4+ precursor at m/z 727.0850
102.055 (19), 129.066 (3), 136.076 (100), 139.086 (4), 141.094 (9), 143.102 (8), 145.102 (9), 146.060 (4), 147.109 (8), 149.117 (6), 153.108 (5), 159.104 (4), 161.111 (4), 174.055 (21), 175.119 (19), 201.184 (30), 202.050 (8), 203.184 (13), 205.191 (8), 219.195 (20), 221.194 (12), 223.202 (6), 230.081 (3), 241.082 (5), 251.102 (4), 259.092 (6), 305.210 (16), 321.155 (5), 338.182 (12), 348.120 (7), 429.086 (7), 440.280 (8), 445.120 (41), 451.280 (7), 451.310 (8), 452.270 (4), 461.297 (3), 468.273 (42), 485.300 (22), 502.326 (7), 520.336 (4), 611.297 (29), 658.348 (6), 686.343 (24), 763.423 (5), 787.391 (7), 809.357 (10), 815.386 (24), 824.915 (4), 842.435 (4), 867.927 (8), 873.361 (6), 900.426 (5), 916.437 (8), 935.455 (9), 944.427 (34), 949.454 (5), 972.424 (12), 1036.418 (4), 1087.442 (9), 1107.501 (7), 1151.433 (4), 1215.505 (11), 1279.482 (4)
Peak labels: y1 at 175.119; y2 at 338.182; y4 at 611.297; y6 at 873.361; y7 at 1036.418; y8 at 1151.433; b1 at 468.273; b2 at 686.343; b3 at 815.386; b4 at 944.427; b5 at 1107.501; b8++ at 842.435; b10++ at 935.455; y2-NH3 at 321.155; y6-CH4SO at 809.357; y7-CH4SO at 972.424; y8-CH4SO at 1087.442; y10-CH4SO at 1215.505; a1 at 440.280; a2 at 658.348; a3 at 787.391; a4 at 916.437; int GA at 129.066; int EE-H2O at 241.082; int YS at 251.102; int EE at 259.092; int W[+31.9898]E at 348.120; int SK[+304.2054]-H2O at 502.326; int SK[+304.2054] at 520.336; imm. E at 102.055; imm. Y at 136.076; tag ion at 305.210
Candidates, best first:
1. [+304.2054]-YW[+31.9898]EEYSK[+304.2054]GADYM[+15.9949]DC[+57.0215]LYR	0.90
Elemental formula: C115[13C]14H185N29[15N]2O41S2 | Monoisotopic mass: 2904.3196 Da | Mass error: -3.0 ppm | Bonds covered: 12 of 16 | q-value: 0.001 | Measured neutral mass: 2904.311 Da | Stretches of unproven order: S6-G8, M12-D13, C14-L15

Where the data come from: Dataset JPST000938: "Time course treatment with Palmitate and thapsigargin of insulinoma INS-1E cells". Species: Rattus rattus. Experimental condition: material: INS-1E insulinoma cells; strain: INS-1E. Digested with trypsin. Instrument: LTQ Orbitrap Velos, HCD.